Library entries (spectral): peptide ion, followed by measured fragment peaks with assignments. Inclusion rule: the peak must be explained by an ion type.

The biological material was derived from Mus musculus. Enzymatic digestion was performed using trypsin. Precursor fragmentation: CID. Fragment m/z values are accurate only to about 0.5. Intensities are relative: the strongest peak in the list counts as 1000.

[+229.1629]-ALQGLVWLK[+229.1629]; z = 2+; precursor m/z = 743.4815
m/z 301.15 I 238 (b1); m/z 376.24 I 817 (y1); m/z 414.21 I 275 (b2); m/z 489.26 I 661 (y2); m/z 490.28 I 214 (y2 13C);
m/z 542.18 I 485 (b3); m/z 675.30 I 1000 (y3); m/z 676.39 I 208 (y3 13C); m/z 712.49 I 969 (b5); m/z 734.49 I 986 (prec-H2O^2);
m/z 774.31 I 771 (y4); m/z 811.19 I 888 (b6); m/z 887.29 I 213 (y5); m/z 944.30 I 766 (y6); m/z 945.46 I 177 (y6 13C);
m/z 997.45 I 527 (b7); m/z 1072.63 I 481 (y7); m/z 1110.48 I 384 (b8); m/z 1185.51 I 313 (y8)
Match confidence: confident

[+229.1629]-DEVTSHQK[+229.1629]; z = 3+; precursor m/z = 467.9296
m/z 321.47 I 550 (y3^2); m/z 364.93 I 249 (y4^2); m/z 376.33 I 1000 (y1); m/z 377.41 I 151 (y1 13C); m/z 450.09 I 830 (b6^2);
m/z 474.27 I 126 (b2); m/z 504.40 I 989 (y2); m/z 505.47 I 337 (y2 13C); m/z 513.97 I 786 (b7^2); m/z 623.24 I 210 (y3-H2O);
m/z 624.05 I 87 (y3-H2O 13C); m/z 674.22 I 202 (b4); m/z 761.27 I 663 (b5); m/z 762.34 I 206 (b5 13C)
Match confidence: confident

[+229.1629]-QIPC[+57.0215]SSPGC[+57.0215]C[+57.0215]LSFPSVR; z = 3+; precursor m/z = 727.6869
m/z 458.12 I 943 (y4); m/z 459.10 I 225 (y4 13C); m/z 471.24 I 535 (b2); m/z 472.23 I 119 (b2 13C); m/z 587.29 I 52 (y5-H2O);
m/z 605.25 I 266 (y5); m/z 606.18 I 120 (y5 13C); m/z 608.69 I 81 (b9^2); m/z 640.47 I 1000 (y11^2); m/z 692.26 I 322 (y6);
m/z 700.27 I 89 (a4); m/z 721.69 I 102 (prec-H2O^3); m/z 779.75 I 116 (b12-H2O^2); m/z 789.12 I 357 (b12^2); m/z 855.94 I 121 (y15^2);
m/z 862.55 I 97 (b13^2); m/z 965.31 I 54 (y8); m/z 994.86 I 116 (b16-H2O^2)
Match confidence: confident

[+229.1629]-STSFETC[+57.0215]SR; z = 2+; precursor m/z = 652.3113
m/z 245.07 I 43 (y2-NH3); m/z 262.06 I 41 (y2); m/z 289.22 I 37 (a1); m/z 317.13 I 109 (b1); m/z 390.18 I 28 (a2);
m/z 405.05 I 90 (y3-NH3); m/z 418.22 I 76 (b2); m/z 422.08 I 34 (y3); m/z 487.09 I 38 (b3-H2O); m/z 505.15 I 162 (b3);
m/z 523.09 I 645 (y4); m/z 524.17 I 50 (y4 13C); m/z 643.25 I 1000 (prec-H2O^2); m/z 781.15 I 736 (b5); m/z 799.09 I 86 (y6);
m/z 882.17 I 225 (b6); m/z 883.28 I 38 (b6 13C); m/z 886.24 I 157 (y7); m/z 1042.37 I 158 (b7); m/z 1129.35 I 119 (b8)
Match confidence: confident